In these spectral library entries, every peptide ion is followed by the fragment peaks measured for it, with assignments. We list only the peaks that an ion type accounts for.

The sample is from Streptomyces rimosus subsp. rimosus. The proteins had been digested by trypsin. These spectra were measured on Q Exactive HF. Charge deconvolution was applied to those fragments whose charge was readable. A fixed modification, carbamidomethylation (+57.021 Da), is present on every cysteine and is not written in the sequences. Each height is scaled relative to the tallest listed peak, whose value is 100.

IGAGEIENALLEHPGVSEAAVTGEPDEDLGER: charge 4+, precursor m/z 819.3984
242.151 2 b3
288.120 5 SEA internal
315.133 4 ENA internal
357.178 3 IEN internal
400.220 3 a5
428.215 7 b5
457.156 2 PDED internal
474.270 11 y4
589.294 5 y5
718.337 13 y6
833.364 11 y7
838.398 3 b9-17
855.421 5 b9
930.417 100 y8
935.470 2 b19-18^2+
968.502 4 b10
970.994 3 b20-18^2+
1059.463 5 y9
1116.481 21 y10
1217.531 17 y11
1600.830 4 b16
1798.894 4 b18-18
1816.911 13 b18
1887.948 19 b19
1958.987 16 b20
Conf.: 0.99

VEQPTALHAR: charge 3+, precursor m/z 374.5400
84.045 11 imm E-18
86.097 21 imm L/I
101.072 11 imm Q
102.056 10 imm E
110.072 10 imm H
112.087 5 imm R-17
158.093 12 y1-17
171.113 6 PT-28 internal
173.093 5 TA internal
175.119 100 y1
181.097 6 PT-18 internal
192.111 3 y3^2+
199.109 2 PT internal
201.124 23 a2
229.117 6 b2
246.157 7 y2
366.189 5 y3-17
496.300 10 y4
567.338 11 y5
668.385 17 y6
765.438 16 y7
875.479 17 y8-18
Conf.: 0.99

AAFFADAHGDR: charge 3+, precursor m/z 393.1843
110.072 9 imm H
112.087 1 imm R-17
115.087 27 a2
120.081 100 imm F
143.082 12 b2
158.092 1 y1-17
159.077 1 AD-28 internal
175.120 13 y1
187.072 2 AD internal
191.119 13 AF-28 internal
209.104 5 AH internal
219.114 5 AF internal
242.617 6 y4^2+
267.150 19 FF-28 internal
290.149 1 b3
295.144 5 FF internal
334.141 4 FAD internal
347.168 11 y3
484.227 10 y4
555.265 26 y5
670.291 21 y6
723.317 2 y7-18
741.329 36 y7
888.399 16 b9
Conf.: 0.99

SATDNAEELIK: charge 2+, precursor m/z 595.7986
84.045 11 imm E-18
84.082 16 imm K-17
86.097 70 imm L/I
87.056 14 imm N
102.056 9 imm E
129.103 23 y1-18
130.087 25 y1-17
131.082 100 a2
145.098 8 AT-28 internal
147.113 47 y1
159.077 72 b2
173.093 9 AT internal
189.088 13 TD-28 internal
199.072 8 TD-18 internal
201.088 6 AE internal
217.083 19 TD internal
242.114 5 b3-18
260.124 13 b3
260.198 22 y2
357.141 5 b4-18
372.180 7 EEL internal
373.282 14 y3
443.216 5 AEEL internal
444.171 7 NAEE internal
502.327 16 y4
631.368 20 y5
702.405 32 y6
799.416 8 y7-17
816.449 41 y7
914.451 6 y8-17
931.476 37 y8
1014.509 7 y9-18
1032.524 29 y9
Conf.: 0.99